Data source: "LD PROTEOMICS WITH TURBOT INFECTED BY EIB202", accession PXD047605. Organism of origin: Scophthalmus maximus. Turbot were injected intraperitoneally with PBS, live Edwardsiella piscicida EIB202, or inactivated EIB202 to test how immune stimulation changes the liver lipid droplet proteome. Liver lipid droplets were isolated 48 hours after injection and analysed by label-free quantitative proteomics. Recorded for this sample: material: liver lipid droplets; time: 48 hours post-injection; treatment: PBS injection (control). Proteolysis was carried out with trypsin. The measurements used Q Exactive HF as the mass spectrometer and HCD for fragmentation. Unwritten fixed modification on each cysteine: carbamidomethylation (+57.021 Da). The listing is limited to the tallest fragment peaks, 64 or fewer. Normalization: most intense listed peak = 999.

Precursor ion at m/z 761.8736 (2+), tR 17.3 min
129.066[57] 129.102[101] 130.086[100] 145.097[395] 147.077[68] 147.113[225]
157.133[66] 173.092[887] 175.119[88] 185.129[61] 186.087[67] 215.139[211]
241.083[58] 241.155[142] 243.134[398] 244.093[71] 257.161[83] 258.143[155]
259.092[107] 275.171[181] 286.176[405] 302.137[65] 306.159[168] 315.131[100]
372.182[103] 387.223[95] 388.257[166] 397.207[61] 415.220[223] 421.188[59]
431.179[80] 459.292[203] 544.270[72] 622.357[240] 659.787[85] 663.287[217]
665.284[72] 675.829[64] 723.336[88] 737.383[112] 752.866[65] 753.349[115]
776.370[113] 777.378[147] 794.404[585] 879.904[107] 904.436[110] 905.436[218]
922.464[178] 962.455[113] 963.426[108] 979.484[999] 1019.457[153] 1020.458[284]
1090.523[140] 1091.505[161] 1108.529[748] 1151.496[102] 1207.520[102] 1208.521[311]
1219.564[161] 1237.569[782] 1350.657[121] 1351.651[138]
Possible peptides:
1) TAIEEGQGDYALQK: firm
PTMs: none; Chemical formula: C65H103N17O25; Error: +1.0 ppm; Explained intensity: 75%; Bonds covered: 12 of 13; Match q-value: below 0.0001; Precursor neutral mass: 1521.733 Da; Stretches of unproven order: T1-A2
Interpreted peaks: 129.102: y1-H2O; 130.086: y1-NH3; 145.097: a2; 147.113: y1; 157.133: int AI-CO; 173.092: b2; 185.129: int AI; 186.087: int GQ; 215.139: int IE-CO; 241.083: int EE-H2O; 243.134: int IE; 257.161: y2-H2O; 258.143: y2-NH3; 259.092: int EE; 275.171: y2; 286.176: b3; 387.223: a4; 388.257: y3; 397.207: b4-H2O; 415.220: b4; 459.292: y4; 622.357: y5; 675.829: y12^2; 737.383: y6; 752.866: prec-H2O^2; 777.378: y7-NH3; 794.404: y7; 905.436: y8-NH3; 922.464: y8; 962.455: y9-NH3; 979.484: y9; 1090.523: y10-H2O; 1091.505: y10-NH3; 1108.529: y10; 1219.564: y11-H2O; 1237.569: y11; 1350.657: y12; 1351.651: y12 isotope
Probable co-eluting peptide: ADQGMDQINQDMR, charge 2, m/z 761.32; its peaks: 175.119: y1; 306.159: y2; 315.131: b3; 421.188: y3; 663.287: y5; 776.370: y6; 904.436: y7; 1019.457: y8; 1207.520: y10